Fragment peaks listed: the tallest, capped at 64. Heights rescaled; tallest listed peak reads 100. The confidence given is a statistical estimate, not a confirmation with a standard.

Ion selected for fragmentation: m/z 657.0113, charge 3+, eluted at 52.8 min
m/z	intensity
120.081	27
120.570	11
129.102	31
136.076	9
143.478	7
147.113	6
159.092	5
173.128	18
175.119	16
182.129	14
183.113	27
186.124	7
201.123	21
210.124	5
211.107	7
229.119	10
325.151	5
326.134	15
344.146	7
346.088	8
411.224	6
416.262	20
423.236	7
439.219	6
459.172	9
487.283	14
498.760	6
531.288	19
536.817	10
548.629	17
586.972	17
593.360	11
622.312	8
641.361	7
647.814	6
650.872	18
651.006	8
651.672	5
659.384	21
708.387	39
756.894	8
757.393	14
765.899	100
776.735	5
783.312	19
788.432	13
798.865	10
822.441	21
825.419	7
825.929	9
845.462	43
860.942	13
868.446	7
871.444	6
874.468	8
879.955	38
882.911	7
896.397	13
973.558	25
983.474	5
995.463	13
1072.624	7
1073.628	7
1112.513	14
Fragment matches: 765.899 = y(12)^2, 845.462 = y(6), 708.387 = y(11)^2, 879.955 = y(14)^2, 183.113 = a(2), 973.558 = y(7), 659.384 = y(5), 201.123 = int. DL-28, 822.441 = y(13)^2, 416.262 = y(3), 531.288 = y(4), 650.872 = y(10)^2, 548.629 = y(13)^3, 586.972 = y(14)^3, 175.119 = y(1), 326.134 = b(3), 487.283 = y(7)^2, 757.393 = y(12)-17^2, 593.360 = y(9)^2, 229.119 = int. DL, 536.817 = y(8)^2, 459.172 = int. DLDD, 651.006 = precursor-18^3, 346.088 = int. DDD, 756.894 = y(12)-18^2, 211.107 = b(2), 344.146 = int. DLD, 1073.628 = y(8) 13C, 423.236 = y(6)^2, 1072.624 = y(8), 411.224 = a(4), 439.219 = b(4), 871.444 = y(14)-17^2, 159.092 = immonium W
Best hit: [-17.0265]-QVDLDDDIVKWKDIQR
Chance of being right: 0.90
Modified residues: cyclisation to pyroglutamate on the N-terminus
Elemental formula: C87H137N23O29
Bond coverage: 13 of 15
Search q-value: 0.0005
Species: Caenorhabditis elegans

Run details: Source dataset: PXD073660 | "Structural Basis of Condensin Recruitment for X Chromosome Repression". Source organism: Caenorhabditis elegans. Sample conditions: treatment: BS3 cross-linking; dose: 0.5 mM BS3; extract: in-gel trypsin digest of cross-linked bands. Peptides were produced with trypsin as the protease. MS/MS acquired on Orbitrap Ascend.